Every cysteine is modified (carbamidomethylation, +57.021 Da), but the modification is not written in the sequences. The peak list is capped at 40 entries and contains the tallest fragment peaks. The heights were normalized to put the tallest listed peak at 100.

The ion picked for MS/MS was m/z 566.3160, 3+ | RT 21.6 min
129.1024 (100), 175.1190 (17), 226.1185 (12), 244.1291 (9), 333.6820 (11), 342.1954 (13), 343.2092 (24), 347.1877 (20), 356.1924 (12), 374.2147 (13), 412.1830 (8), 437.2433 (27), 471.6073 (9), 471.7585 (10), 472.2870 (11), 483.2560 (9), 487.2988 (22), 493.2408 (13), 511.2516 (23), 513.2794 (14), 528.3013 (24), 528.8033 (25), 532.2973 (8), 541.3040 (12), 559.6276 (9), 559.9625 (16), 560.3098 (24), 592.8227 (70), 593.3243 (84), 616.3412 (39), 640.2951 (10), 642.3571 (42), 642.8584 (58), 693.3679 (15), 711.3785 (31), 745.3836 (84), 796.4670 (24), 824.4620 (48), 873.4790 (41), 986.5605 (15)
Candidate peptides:
  LERNPTIKEEIQAR	0.99
Modified residues: none; Formula: C72H125N23O24; Theoretical neutral mass: 1695.9268 Da; Matched intensity: 44%; Bond coverage: 8 of 13; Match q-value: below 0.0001; Protein: Tryptophan--tRNA ligase (trpS, Q0KEA6); Location: 112-125; Precursor neutral mass: 1695.926 Da; Order not fixed by the main ion series: L1-N4, P5-T6, Q12-A13
Ion assignments: 175.1190 = y1 | 374.2147 = y3 | 487.2988 = y4 | 616.3412 = y5 | 745.3836 = y6 | 873.4790 = y7 | 437.2433 = y7 2+ | 986.5605 = y8 | 513.2794 = b4 | 711.3785 = b6 | 356.1924 = b6 2+ | 824.4620 = b7 | 541.3040 = b9 2+ | 693.3679 = b6-H2O | 347.1877 = b6-H2O 2+ | 532.2973 = b9-H2O 2+ | 796.4670 = a7 | 560.3098 = precursor-H2O 3+

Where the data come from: The sample was prepared from Cupriavidus necator H16. Sample details: strain: H16 (DSM 428); genome: GCA_000009285.2; material: whole cells; setting: chemostat steady state; medium: minimal medium, ammonium limitation (fructose carbon source); dilution rate: 0.20 per hour. Proteolysis: trypsin. Data were collected with HCD fragmentation on Q Exactive HF.